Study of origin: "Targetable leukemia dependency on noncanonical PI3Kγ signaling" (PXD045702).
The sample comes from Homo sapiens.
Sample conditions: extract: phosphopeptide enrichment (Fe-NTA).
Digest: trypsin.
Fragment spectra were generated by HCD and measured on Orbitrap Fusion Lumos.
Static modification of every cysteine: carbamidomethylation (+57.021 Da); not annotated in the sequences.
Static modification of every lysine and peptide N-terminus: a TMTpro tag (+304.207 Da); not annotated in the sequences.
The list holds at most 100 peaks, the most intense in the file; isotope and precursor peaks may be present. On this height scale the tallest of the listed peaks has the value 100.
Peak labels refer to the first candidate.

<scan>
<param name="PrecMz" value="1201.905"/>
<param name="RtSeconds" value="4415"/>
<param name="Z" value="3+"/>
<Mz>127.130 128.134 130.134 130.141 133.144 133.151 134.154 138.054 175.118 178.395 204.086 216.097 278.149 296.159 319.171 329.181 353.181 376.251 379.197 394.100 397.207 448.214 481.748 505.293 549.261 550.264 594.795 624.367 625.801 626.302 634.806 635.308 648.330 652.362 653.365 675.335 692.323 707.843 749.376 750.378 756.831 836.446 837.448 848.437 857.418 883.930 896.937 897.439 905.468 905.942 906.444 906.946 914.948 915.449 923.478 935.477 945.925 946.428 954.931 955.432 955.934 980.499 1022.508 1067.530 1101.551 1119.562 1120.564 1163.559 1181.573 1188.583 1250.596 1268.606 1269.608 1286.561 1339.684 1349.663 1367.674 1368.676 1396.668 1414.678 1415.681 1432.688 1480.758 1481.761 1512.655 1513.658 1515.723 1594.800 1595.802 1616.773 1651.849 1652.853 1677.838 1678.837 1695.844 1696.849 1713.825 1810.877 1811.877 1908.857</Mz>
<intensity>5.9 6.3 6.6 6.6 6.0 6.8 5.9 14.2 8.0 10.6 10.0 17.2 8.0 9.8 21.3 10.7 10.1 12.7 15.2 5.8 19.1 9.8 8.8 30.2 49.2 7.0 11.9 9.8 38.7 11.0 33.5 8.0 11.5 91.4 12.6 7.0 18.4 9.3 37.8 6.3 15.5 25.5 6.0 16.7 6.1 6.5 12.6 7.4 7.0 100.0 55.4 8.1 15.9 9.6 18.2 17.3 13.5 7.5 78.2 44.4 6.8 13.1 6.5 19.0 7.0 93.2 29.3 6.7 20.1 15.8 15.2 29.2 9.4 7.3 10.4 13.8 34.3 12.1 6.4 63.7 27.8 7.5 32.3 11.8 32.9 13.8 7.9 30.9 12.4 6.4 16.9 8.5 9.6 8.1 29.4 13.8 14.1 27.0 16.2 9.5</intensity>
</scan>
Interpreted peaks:
ion	m/z
y1 +R	175.12
y3 +GS	319.17
y4 +E	448.21
y5 +T	549.26
y6 +V	648.33
y7 +T	749.38
y8 +V	848.44
y9 +S	935.48
y10 +S	1022.51
y11 +P	1119.56
y12 +S[Phospho]	1286.56
y14 +PE	1512.66
y14^2+	756.83
y18	1908.86
y18^2+	954.93
b1 +A	376.25
b2 +E	505.29
b3 +F	652.36
b5 +PS	836.45
b6 +S	923.48
b7 +G	980.50
b8 +S	1067.53
b9 +N	1181.57
b10 +S	1268.61
b11 +V	1367.67
b12 +L	1480.76
b13 +N	1594.80
b14 +T	1695.84
y4-NH3^2+	216.10
y11-H2O	1101.55
y12-H3PO4	1188.58
y12-H3PO4^2+	594.80
y14-H3PO4	1414.68
y14-H3PO4^2+	707.84
y15-H3PO4	1515.72
y16-H3PO4	1616.77
y17-H3PO4	1713.83
y17-H3PO4^2+	857.42
y18-H3PO4	1810.88
y18-H3PO4^2+	905.94
y18-H2O^2+	945.93
b6-H2O	905.47
b9-H2O	1163.56
b10-H2O	1250.60
b11-H2O	1349.66
b14-H2O	1677.84
a3	624.37
a11	1339.68
int TPP-H2O	278.15
int TPP	296.16
int LNT	329.18
int PES[Phospho]	394.10
int TPPT	397.21
reporter ion	127.13
reporter ion	128.13
reporter ion	130.13
reporter ion	130.14
reporter ion	133.14
reporter ion	133.15
reporter ion	134.15
y5 13C	550.26
b3 13C	653.37
y7 13C	750.38
b5 13C	837.45
y18-H3PO4^2+ 13C	906.44
y18-H3PO4^2+ 13C2	906.95
y18-H2O^2+ 13C	946.43
y18^2+ 13C	955.43
y18^2+ 13C2	955.93
y11 13C	1120.56
b10 13C	1269.61
b11 13C	1368.68
y14-H3PO4 13C	1415.68
b12 13C	1481.76
y14 13C	1513.66
b13 13C	1595.80
b14-H2O 13C	1678.84
b14 13C	1696.85
y18-H3PO4 13C	1811.88
Best match: AEFPSSGSNSVLNTPPTTPES[Phospho]PSSVTVTEGSR (prob. 0.99)
Bonds covered: 25 of 31
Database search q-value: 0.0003
Protein: AT-rich interactive domain-containing protein 4B (ARID4B, Q4LE39)
Protein positions: 1009-1040
Order not shown by the fragments: P4-S5, P15-T18, P19-E20, G30-S31